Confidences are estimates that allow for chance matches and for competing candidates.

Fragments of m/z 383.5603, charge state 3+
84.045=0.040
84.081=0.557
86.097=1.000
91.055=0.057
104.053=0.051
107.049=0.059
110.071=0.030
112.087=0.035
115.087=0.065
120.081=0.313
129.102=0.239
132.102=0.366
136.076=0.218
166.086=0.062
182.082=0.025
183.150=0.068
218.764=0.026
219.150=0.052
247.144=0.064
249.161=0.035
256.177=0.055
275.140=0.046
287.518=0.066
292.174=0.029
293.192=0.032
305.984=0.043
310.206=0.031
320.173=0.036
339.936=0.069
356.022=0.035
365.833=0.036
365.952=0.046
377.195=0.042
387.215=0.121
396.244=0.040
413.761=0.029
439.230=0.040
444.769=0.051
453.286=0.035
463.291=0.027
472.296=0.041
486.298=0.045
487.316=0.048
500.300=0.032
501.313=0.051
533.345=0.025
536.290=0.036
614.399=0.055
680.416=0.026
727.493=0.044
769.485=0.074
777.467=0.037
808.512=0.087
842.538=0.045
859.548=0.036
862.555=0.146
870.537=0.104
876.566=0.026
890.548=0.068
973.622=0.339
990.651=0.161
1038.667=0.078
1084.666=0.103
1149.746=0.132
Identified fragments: 132.102 = y(1) +L; 536.290 = y(4) +RTM(ox); 256.177 = b(2) +RV; 387.215 = b(3) +M; 500.300 = b(4) +I; 769.485 = b(6) +IR; 870.537 = b(7) +T; 120.081 = b(2)-NH3++; 842.538 = a(7); 86.097 = imm L/I; 104.053 = imm M; 112.087 = imm R-NH3
Putative IDs:
#1 RVMIIRTM(ox)L	high, 99%
Modifications: oxidation on M8; Formula: C49H93N15O12S2; Calculated monoisotopic mass: 1147.6570 Da; Precursor error: +1.8 ppm; Intensity explained: 37%; Bond coverage: 7 of 8; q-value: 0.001; Protein: RuvB-like 1 (RUVBL1, Q9Y265); Species: Homo sapiens; Stretches of unproven order: R1-V2

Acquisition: Sample source (organism): Homo sapiens. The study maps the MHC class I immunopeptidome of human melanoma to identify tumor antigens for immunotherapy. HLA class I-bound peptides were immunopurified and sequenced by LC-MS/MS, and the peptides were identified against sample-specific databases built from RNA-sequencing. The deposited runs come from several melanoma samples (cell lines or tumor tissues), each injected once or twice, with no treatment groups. Sample details: extract: MHC class I immunoprecipitated peptides. Enzyme: none (no digestion step). Instrument | orbitrap.